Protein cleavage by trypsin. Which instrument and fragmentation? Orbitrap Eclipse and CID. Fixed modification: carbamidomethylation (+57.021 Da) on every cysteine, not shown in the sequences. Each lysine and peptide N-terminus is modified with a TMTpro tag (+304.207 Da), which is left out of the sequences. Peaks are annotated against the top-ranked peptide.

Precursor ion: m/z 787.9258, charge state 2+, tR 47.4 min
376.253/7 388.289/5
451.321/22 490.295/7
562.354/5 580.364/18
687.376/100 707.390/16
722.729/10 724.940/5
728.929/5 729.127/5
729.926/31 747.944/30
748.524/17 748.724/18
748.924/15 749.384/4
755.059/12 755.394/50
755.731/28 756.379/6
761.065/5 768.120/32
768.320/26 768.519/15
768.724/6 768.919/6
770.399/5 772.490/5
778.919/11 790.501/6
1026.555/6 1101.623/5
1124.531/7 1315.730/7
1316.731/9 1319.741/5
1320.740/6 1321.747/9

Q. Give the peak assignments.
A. 451.321 y1+, 580.364 y2+, 790.501 y4+, 376.253 b1+, 490.295 b2+, 1124.531 b8+, 562.354 y2-H2O+, 772.490 y4-H2O+, 1101.623 y8-H3PO4+, 687.376 b5-H3PO4+, 768.320 b5-NH3+, 1026.555 b8-H3PO4+, 778.919 p-H2O++

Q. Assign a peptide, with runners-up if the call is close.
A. ANGGT(ph)PIEK, 99%

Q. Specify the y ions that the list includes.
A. y1, y2 and y4.

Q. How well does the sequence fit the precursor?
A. The calculated value is m/z 787.9254, and the resulting error is +0.5 ppm.